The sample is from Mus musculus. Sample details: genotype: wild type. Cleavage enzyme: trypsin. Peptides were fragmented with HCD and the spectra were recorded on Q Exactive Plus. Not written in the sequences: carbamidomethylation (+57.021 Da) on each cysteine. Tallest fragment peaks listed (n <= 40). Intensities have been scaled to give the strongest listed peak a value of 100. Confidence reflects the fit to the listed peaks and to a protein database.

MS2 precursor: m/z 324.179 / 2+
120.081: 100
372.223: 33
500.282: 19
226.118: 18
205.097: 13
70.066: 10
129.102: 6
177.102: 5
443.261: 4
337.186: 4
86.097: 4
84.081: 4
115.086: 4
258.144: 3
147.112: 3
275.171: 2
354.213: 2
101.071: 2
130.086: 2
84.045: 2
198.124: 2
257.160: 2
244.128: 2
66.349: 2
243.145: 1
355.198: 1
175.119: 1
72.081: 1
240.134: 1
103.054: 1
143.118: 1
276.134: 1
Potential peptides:
1) AFGPAGK | 60%
Observed mass: 646.343 Da
Identified fragments: 70.07 (immonium P); 84.08 (immonium K-17); 120.08 (immonium F); 129.10 (y1-18); 130.09 (y1-17); 147.11 (y1); 177.10 (FG-28 internal); 205.10 (FG internal); 226.12 (GPA internal); 257.16 (y3-18); 258.14 (y3-17); 275.17 (y3); 276.13 (b3); 354.21 (y4-18); 355.20 (y4-17); 372.22 (y4)